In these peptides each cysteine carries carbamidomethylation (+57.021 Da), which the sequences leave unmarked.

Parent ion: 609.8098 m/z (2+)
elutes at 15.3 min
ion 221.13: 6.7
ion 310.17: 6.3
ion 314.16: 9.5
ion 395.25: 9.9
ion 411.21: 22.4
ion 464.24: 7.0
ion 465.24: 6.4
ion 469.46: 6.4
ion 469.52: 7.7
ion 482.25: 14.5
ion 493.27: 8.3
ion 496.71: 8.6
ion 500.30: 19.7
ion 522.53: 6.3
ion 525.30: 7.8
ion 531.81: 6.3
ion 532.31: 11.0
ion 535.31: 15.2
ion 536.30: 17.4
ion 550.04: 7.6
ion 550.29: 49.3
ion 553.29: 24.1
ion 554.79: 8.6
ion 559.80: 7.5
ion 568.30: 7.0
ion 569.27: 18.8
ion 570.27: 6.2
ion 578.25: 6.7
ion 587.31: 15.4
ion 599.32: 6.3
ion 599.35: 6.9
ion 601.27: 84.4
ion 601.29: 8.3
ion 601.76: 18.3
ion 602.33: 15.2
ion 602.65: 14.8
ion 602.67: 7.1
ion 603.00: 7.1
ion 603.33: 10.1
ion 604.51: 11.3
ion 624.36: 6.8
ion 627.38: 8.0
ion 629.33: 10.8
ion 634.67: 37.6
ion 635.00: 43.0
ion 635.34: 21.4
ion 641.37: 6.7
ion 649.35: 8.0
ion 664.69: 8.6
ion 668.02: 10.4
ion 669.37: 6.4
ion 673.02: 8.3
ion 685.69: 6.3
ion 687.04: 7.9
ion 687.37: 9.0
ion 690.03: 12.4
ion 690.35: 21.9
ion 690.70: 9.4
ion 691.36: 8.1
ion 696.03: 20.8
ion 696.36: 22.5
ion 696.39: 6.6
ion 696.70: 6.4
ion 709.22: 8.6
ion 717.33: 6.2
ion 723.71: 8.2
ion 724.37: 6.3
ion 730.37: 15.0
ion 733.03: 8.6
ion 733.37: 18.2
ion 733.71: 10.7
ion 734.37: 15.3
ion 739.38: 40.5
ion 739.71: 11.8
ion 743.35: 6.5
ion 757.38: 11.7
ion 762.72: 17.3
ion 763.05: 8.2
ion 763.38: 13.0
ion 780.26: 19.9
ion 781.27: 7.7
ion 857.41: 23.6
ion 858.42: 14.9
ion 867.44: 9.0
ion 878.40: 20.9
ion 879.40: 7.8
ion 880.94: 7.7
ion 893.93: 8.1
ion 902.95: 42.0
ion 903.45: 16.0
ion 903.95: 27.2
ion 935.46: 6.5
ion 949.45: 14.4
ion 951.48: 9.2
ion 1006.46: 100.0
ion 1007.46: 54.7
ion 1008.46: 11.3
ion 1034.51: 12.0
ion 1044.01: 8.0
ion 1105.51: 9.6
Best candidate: IVGADNVGSKQM
Reliability: secure, 99%
Formula: C50H87N15O18S
Mass error: -1.9 ppm
Matched intensity: 27%
Neutral mass: 1217.605 Da
Termini: one end was not made by the enzyme
Order not fixed by the main ion series: S9-M12
What each peak is: y10 = 1006.46, p-18(2+) = 601.27, y10 13C = 1007.46, y5 = 550.29, b6-17 or y11(2+) = 553.29, y8 = 878.40, y9 = 949.45, y7 = 763.38, y11 = 1105.51, y4 = 493.27, y6 = 649.35, y8 13C = 879.40, a7 = 641.37, b7 = 669.37

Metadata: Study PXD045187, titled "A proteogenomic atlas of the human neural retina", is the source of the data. Organism of origin: Homo sapiens. Sample details: material: neural retina; clinical group: healthy (no visual impairment). The protein sample was treated with chymotrypsin for digestion. The instrument was timsTOF Pro 2. Fragment masses are of low resolution, good to about 0.5 m/z.